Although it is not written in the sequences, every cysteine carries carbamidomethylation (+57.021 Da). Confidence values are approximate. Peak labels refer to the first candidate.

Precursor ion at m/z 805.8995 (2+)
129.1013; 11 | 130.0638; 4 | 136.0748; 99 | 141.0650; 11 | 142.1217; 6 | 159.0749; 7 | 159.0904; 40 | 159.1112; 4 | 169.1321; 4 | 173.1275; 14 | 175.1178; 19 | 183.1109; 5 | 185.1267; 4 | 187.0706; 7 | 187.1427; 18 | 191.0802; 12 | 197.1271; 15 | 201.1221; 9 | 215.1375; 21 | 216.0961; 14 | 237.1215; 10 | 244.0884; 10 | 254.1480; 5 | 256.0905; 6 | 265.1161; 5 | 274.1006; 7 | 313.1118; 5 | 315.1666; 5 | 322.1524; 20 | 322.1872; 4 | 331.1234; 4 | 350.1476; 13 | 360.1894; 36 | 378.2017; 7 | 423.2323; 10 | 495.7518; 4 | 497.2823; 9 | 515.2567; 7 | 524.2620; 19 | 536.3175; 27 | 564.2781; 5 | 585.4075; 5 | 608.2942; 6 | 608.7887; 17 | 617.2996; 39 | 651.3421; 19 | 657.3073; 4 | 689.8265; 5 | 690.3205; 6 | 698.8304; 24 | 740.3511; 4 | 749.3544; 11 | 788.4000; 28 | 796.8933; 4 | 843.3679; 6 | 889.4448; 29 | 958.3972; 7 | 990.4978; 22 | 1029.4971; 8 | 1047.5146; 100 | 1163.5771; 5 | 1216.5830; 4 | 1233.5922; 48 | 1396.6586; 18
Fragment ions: 175.1178 (y1 +R); 322.1872 (y2 +F); 423.2323 (y3 +T); 536.3175 (y4 +L); 651.3421 (y5 +D); 788.4000 (y6 +H); 889.4448 (y7 +T); 990.4978 (y8 +T); 495.7518 (y8²⁺); 1047.5146 (y9 +G); 524.2620 (y9²⁺); 1233.5922 (y10 +W); 617.2996 (y10²⁺); 1396.6586 (y11 +Y); 698.8304 (y11²⁺); 749.3544 (y12²⁺ +T); 215.1375 (b2 +LT); 378.2017 (b3 +Y); 564.2781 (b4 +W); 1029.4971 (y9-H2O); 515.2567 (y9-H2O²⁺); 608.2942 (y10-H2O²⁺); 608.7887 (y10-NH3²⁺); 689.8265 (y11-H2O²⁺); 690.3205 (y11-NH3²⁺); 740.3511 (y12-H2O²⁺); 197.1271 (b2-H2O); 360.1894 (b3-H2O); 187.1427 (a2); 796.8933 (precursor-H2O²⁺); 141.0650 (internal GT-H2O); 159.0749 (internal GT); 237.1215 (internal TY-CO); 265.1161 (internal TY); 322.1524 (internal YW-CO); 350.1476 (internal YW); 136.0748 (imm(Y)); 159.0904 (imm(W))
Match: LTYWGTTHDLTFR
Certainty: 99%
Modified residues: none | Molecular formula: C75H107N19O21 | Theoretical neutral mass: 1609.7889 Da | Error: -2.8 ppm | Intensity explained: 82% | Bonds covered: 12 of 12 | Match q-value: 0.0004 | Measured neutral mass: 1609.784 Da | Order not fixed by the main ion series: none

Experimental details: Material from Homo sapiens was analysed. Sample conditions: strain: HepG2; material: cell lysate; genotype: stable expression of FLAG-tagged CAD; treatment: pull-down with bait FLAG-CAD; extract: anti-FLAG M2 affinity purification, on-bead tryptic digest. Proteolysis was carried out with trypsin. Acquisition: HCD on Q Exactive.